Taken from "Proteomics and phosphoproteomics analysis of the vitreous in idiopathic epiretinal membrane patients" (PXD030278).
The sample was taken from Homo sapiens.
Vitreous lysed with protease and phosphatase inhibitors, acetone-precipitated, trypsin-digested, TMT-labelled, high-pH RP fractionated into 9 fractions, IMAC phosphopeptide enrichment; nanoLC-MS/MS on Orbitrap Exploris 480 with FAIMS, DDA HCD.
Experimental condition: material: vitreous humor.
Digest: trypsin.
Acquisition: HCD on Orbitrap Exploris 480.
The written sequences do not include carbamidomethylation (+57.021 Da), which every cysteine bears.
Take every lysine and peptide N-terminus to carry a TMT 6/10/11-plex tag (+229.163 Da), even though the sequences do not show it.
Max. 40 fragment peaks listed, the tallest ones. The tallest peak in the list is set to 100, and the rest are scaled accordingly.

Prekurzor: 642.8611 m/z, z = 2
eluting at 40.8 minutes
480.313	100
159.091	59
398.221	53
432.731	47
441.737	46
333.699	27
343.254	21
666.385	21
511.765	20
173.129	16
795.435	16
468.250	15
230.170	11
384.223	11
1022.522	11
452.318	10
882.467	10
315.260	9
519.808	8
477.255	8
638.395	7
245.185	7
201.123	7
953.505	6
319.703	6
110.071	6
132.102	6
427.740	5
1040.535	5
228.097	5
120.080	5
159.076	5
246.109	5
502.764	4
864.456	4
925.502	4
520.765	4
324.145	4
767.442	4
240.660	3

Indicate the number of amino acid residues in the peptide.
Number of residues: 9.

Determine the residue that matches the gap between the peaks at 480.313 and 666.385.
A gap of 186.072 fits tryptophan (W), residue mass 186.079.

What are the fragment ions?
110.071: immonium H, 132.102: y1, 159.076: int(SA), 159.091: immonium W, 173.129: int(SL-CO), 201.123: int(SL), 228.097: int(SAS-H2O), 230.170: tag ion, 245.185: y2, 246.109: int(SAS), 315.260: a1, 324.145: int(HW), 343.254: b1, 398.221: b4^2, 432.731: b5-H2O^2, 441.737: b5^2, 452.318: a2, 468.250: b6-H2O^2, 477.255: b6^2, 480.313: b2, 511.765: b7-H2O^2, 638.395: a3, 666.385: b3, 767.442: a4, 795.435: b4, 864.456: b5-H2O, 882.467: b5, 925.502: a6, 953.505: b6, 1022.522: b7-H2O, 1040.535: b7

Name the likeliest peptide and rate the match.
IHWESASLL
Confidence: confident, 99%

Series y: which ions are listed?
y1 and y2.

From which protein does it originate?
Complement C3 (C3, P01024), residues 1311 to 1319.